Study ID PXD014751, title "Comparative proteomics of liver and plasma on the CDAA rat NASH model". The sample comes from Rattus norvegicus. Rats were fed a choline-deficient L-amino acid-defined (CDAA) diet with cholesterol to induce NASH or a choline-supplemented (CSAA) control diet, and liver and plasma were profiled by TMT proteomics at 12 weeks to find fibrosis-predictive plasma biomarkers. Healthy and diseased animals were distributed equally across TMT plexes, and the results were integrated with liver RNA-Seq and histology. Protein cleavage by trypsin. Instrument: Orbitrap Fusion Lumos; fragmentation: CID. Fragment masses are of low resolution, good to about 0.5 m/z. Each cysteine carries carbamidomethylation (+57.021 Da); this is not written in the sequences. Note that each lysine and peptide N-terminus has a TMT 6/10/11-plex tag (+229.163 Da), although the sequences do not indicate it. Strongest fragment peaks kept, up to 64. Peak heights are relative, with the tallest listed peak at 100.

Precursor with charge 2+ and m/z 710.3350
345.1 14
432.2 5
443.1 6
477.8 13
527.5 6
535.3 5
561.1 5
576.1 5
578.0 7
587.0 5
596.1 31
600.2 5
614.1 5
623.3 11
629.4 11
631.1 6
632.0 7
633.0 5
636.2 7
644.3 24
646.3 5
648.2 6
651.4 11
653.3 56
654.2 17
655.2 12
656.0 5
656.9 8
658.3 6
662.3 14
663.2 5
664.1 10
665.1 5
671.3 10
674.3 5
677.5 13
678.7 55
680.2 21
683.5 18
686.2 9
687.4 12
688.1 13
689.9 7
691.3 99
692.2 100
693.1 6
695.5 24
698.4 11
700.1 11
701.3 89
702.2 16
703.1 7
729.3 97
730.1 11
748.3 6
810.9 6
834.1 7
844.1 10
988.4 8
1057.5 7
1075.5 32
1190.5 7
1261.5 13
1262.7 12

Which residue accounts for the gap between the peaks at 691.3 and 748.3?
The spacing comes out at 57.0. That corresponds to glycine (G), residue mass 57.0.

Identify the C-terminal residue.
Arginine (R)

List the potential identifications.
DSGSDGHSVSSR 99%

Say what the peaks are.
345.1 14 b1
432.2 5 b2
443.1 6 ?
477.8 13 ?
527.5 6 ?
535.3 5 y5
561.1 5 ?
576.1 5 b4
578.0 7 ?
587.0 5 ?
596.1 31 ?
600.2 5 ?
614.1 5 ?
623.3 11 b11^2
629.4 11 ?
631.1 6 ?
632.0 7 ?
633.0 5 ?
636.2 7 ?
644.3 24 ?
646.3 5 ?
648.2 6 ?
651.4 11 ?
653.3 56 ?
654.2 17 ?
655.2 12 ?
656.0 5 ?
656.9 8 ?
658.3 6 ?
662.3 14 ?
663.2 5 ?
664.1 10 ?
665.1 5 ?
671.3 10 ?
674.3 5 ?
677.5 13 ?
678.7 55 ?
680.2 21 ?
683.5 18 ?
686.2 9 ?
687.4 12 ?
688.1 13 ?
689.9 7 ?
691.3 99 b5
692.2 100 ?
693.1 6 ?
695.5 24 ?
698.4 11 ?
700.1 11 ?
701.3 89 p-18^2
702.2 16 ?
703.1 7 ?
729.3 97 y7
730.1 11 y7 iso1
748.3 6 b6
810.9 6 ?
834.1 7 ?
844.1 10 y8
988.4 8 y10
1057.5 7 y11-18
1075.5 32 y11
1190.5 7 ?
1261.5 13 ?
1262.7 12 ?

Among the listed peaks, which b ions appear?
b1, b2, b4, b5, b6 and b11.

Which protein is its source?
peptidylprolyl isomerase (Fkbp15, A0A8I6A7U0), residues 294 to 305.

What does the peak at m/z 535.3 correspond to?
That peak, m/z 535.3, is y5: the last 5 residues (SVSSR), charge 1+.

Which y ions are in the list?
y5, y7, y8, y10 and y11.